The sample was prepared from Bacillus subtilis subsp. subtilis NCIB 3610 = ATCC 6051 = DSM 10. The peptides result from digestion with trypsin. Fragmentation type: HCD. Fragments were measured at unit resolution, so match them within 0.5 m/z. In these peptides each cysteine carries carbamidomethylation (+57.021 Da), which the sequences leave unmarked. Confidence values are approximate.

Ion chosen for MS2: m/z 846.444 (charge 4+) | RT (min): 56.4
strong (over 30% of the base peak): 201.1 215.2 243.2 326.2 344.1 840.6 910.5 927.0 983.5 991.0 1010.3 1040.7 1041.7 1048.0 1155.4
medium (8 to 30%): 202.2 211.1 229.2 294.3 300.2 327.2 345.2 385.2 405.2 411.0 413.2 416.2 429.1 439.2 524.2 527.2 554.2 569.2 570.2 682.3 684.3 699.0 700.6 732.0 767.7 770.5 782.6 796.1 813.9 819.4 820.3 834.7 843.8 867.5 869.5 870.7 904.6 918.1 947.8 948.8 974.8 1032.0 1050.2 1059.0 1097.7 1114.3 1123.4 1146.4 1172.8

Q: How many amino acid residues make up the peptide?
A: A total of 31 residues.

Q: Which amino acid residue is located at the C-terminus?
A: K (lysine).

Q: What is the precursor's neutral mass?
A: The m/z less the proton mass (1.00728), all multiplied by 4, is 3381.747 Da.

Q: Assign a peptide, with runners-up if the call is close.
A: IELGEIEAALVQHPQLEDAAVIVREDQPGDK 99%

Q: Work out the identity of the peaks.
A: {"991.0": "y18++ or y27+++", "243.2": "b2+", "927.0": "b17-H2O++", "910.5": "y25+++", "215.2": "a2+", "1048.0": "y29+++", "1010.3": "y28+++", "416.2": "y4+", "1123.4": "y20++", "1114.3": "b21++ or y20-H2O++", "1172.8": "y21++", "1059.0": "y19++", "527.2": "y5-NH3+", "413.2": "b4+"}